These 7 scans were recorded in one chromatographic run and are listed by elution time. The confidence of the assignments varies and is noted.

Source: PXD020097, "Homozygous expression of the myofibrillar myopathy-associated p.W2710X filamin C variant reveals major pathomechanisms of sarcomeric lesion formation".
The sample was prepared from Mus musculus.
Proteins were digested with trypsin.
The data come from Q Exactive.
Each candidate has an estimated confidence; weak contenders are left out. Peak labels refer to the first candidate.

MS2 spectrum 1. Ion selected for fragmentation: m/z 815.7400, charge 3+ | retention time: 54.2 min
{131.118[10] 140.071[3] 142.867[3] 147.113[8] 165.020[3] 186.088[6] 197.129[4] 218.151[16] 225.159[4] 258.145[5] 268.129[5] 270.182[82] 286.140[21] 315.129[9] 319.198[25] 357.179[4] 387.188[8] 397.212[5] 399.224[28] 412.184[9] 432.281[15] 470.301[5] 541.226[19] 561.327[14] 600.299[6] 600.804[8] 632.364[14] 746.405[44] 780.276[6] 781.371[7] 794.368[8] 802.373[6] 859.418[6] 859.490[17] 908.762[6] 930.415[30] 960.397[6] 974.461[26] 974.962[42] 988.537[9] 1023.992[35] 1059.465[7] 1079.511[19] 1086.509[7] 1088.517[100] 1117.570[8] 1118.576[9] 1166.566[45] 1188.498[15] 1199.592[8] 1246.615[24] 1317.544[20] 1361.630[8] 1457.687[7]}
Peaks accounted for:
* 147.11 = y1 +K
* 218.15 = y2 +A
* 319.20 = y3 +T
* 432.28 = y4 +L
* 561.33 = y5 +E
* 632.36 = y6 +A
* 746.41 = y7 +N
* 859.49 = y8 +I
* 988.54 = y9 +E
* 1117.57 = y10 +E
* 1246.62 = y11 +E
* 781.37 = y14++ +AED
* 859.42 = y15++ +R
* 974.46 = y17++ +TE
* 1023.99 = y18++ +V
* 1088.52 = y19++ +E
* 1166.57 = y20++ +K[Formyl]
* 270.18 = b2 +IK[Formyl]
* 399.22 = b3 +E
* 1199.59 = b10
* 600.30 = b10++
* 1457.69 = b12 +EE
* 1079.51 = y19-H2O++
* 186.09 = internal NA
* 258.15 = internal K[Formyl]E-CO
* 268.13 = internal K[Formyl]E-H2O
* 286.14 = internal K[Formyl]E
* 315.13 = internal NAE
* 357.18 = internal EIN
* 600.80 = b10++ 13C
* 974.96 = y17++ 13C
* 1118.58 = y10 13C
Best hit: IK[Formyl]EVTERAEDEEEINAELTAK
Probability correct: 90%
Share of listed intensity explained: 78%

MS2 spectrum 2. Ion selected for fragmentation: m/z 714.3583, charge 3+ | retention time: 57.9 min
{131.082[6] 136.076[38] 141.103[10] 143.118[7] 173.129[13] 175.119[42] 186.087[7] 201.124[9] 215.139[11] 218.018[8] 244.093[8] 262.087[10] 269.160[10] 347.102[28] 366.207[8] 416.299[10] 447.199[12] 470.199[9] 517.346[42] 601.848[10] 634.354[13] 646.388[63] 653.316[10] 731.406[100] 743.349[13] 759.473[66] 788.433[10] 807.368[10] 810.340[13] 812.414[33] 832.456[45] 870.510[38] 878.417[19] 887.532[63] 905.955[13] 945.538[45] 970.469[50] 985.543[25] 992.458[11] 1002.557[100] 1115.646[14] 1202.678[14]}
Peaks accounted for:
* 175.12 = y1 +R
* 416.30 = y3 +LK
* 517.35 = y4 +T
* 646.39 = y5 +E
* 759.47 = y6 +L
* 887.53 = y7 +Q
* 1002.56 = y8 +D
* 1115.65 = y9 +L
* 1202.68 = y10 +S
* 601.85 = y10++
* 812.41 = y13++ +YEE
* 447.20 = b3 +[Carbamidomethyl]-M[Oxidation]KN
* 810.34 = b6 +AYE
* 470.20 = b7++ +E
* 870.51 = y7-NH3
* 985.54 = y8-NH3
* 269.16 = b2-CH4SO
* 173.13 = internal SL-CO
* 186.09 = internal NA
* 201.12 = internal SL
* 215.14 = internal TL
* 244.09 = internal DQ
* 136.08 = immonium Y
Best hit: [Carbamidomethyl]-M[Oxidation]KNAYEESLDQLETLKR
Probability correct: 70%

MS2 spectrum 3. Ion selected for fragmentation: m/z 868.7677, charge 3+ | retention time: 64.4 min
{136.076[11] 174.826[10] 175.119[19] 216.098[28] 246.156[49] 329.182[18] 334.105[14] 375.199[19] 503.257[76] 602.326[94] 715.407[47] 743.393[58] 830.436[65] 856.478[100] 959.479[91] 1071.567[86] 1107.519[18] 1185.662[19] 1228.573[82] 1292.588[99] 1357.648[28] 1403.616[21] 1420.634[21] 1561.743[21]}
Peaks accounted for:
* 175.12 = y1 +R
* 246.16 = y2 +A
* 375.20 = y3 +E
* 503.26 = y4 +Q
* 602.33 = y5 +V
* 715.41 = y6 +I
* 830.44 = y7 +D
* 959.48 = y8 +E
* 1292.59 = y11 +GEM[Oxidation]
* 1420.63 = y12 +Q
* 743.39 = b6
* 856.48 = b7 +I
* 1071.57 = b9 +SQ
* 1228.57 = y11-CH4SO
* 1403.62 = y12-NH3
* 216.10 = internal SQ
* 329.18 = internal ISQ
* 334.11 = internal GEM[Oxidation]
Best hit: KK[Formyl]LETDISQIQGEM[Oxidation]EDIVQEAR
Probability correct: 80%

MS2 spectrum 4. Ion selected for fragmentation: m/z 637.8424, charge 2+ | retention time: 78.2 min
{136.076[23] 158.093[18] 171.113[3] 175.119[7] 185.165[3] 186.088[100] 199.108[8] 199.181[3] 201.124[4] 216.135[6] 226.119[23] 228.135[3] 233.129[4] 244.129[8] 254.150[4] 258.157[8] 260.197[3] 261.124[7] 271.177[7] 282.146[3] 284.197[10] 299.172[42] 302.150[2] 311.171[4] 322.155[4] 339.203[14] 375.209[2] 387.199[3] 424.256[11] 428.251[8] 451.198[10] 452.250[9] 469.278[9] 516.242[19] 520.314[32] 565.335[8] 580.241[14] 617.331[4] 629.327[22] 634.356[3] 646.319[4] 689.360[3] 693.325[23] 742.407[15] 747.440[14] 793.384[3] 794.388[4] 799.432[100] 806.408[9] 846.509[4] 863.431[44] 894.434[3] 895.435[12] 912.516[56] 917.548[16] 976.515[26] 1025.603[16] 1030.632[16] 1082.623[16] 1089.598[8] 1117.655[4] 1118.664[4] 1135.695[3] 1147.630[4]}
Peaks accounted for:
* 175.12 = y1 +R
* 322.16 = y2 +M[Oxidation]
* 451.20 = y3 +E
* 580.24 = y4 +E
* 693.33 = y5 +L
* 806.41 = y6 +L
* 863.43 = y7 +G
* 976.52 = y8 +L
* 1089.60 = y9 +L
* 186.09 = b2 +[Carbamidomethyl]-AG
* 299.17 = b3 +L
* 469.28 = b5 +LG
* 258.16 = y2-CH4SO
* 387.20 = y3-CH4SO
* 516.24 = y4-CH4SO
* 742.41 = y6-CH4SO
* 799.43 = y7-CH4SO
* 912.52 = y8-CH4SO
* 1025.60 = y9-CH4SO
* 1082.62 = y10-CH4SO
* 158.09 = a2
* 271.18 = a3
* 629.33 = precursor-NH3++
* 284.20 = internal GLL
Best hit: [Carbamidomethyl]-AGLLGLLEEM[Oxidation]R
Probability correct: 60%

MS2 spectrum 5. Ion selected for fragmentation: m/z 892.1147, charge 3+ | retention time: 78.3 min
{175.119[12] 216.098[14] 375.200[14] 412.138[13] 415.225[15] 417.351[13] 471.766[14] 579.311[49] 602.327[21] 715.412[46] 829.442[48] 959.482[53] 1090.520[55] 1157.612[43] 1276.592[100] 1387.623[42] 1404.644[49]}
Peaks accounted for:
* 175.12 = y1 +R
* 375.20 = y3 +EA
* 602.33 = y5 +VQ
* 715.41 = y6 +I
* 959.48 = y8 +ED
* 1090.52 = y9 +M
* 1276.59 = y11 +GE
* 1404.64 = y12 +Q
* 829.44 = b6
* 415.23 = b6++
* 471.77 = b7++ +I
* 1157.61 = b9 +SQ
* 579.31 = b9++
* 1387.62 = y12-NH3
* 216.10 = internal SQ
Best hit: K[Glutaryl]KLETDISQIQGEMEDIVQEAR
Probability correct: 55%
Runners-up: KK[Glutaryl]LETDISQIQGEMEDIVQEAR (confidence 30%)
Too few site-determining ions to place the modification firmly.

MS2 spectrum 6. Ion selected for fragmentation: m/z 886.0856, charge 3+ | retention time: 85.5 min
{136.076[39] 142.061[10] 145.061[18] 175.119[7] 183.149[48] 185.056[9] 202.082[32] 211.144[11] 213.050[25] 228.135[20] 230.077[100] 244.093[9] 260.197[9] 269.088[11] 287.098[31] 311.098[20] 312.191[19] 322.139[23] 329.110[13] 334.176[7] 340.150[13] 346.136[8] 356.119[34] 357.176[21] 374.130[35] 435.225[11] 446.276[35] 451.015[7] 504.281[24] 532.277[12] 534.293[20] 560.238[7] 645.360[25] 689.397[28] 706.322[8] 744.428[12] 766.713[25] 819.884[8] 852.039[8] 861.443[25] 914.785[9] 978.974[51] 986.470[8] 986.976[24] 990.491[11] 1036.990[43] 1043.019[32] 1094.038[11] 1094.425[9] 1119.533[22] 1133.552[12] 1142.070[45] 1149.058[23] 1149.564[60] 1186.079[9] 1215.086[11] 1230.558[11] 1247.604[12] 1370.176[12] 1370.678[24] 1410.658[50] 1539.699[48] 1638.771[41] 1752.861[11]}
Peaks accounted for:
* 260.20 = y2 +IK
* 446.28 = y3 +W
* 689.40 = y5 +KD
* 861.44 = y7 +GD
* 990.49 = y8 +E
* 1119.53 = y9 +E
* 1247.60 = y10 +Q
* 1410.66 = y11 +Y
* 1539.70 = y12 +E
* 1638.77 = y13 +V
* 819.88 = y13++
* 986.47 = y16++ +GYL
* 1036.99 = y17++ +T
* 1142.07 = y19++ +PI
* 230.08 = b2 +[Carbamidomethyl]-DG
* 287.10 = b3 +G
* 374.13 = b4 +S
* 1230.56 = y10-NH3
* 1133.55 = y19-NH3++
* 269.09 = b3-H2O
* 356.12 = b4-H2O
* 145.06 = a1
* 202.08 = a2
* 346.14 = a4
* 183.15 = internal PI-CO
* 211.14 = internal PI
* 312.19 = internal PIT
* 322.14 = internal TGY
* 334.18 = internal GYL
* 435.23 = internal ITGY
* 532.28 = internal PITGY
* 645.36 = internal PITGYL
* 136.08 = immonium Y
Best hit: [Carbamidomethyl]-DGGSPITGYLVEYQEEGDKDWIK
Probability correct: 60%
Runners-up: D[Carbamidomethyl]GGSPITGYLVEYQEEGDKDWIK (confidence 10%)
Too few site-determining ions to place the modification firmly.

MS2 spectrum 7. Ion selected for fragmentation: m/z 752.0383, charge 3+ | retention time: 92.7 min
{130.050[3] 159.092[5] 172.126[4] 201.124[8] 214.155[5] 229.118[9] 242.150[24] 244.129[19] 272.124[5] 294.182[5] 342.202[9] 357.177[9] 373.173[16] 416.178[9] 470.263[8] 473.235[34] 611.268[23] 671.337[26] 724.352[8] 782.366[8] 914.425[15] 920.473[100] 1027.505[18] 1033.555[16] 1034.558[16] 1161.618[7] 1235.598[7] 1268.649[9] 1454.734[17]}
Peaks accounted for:
* 473.24 = y4
* 671.34 = y6 +PT
* 914.43 = y8 +NE
* 1027.51 = y9 +I
* 1268.65 = y11 +LQ
* 272.12 = b3 +[Formyl]-SGV
* 373.17 = b4 +T
* 1454.73 = b13
* 782.37 = b8-H2O
* 244.13 = a3
* 357.18 = internal INE
* 416.18 = internal TGEQ
* 159.09 = immonium W
Best hit: [Formyl]-SGVTGEQIWLQINEPTPNDK
Probability correct: 35%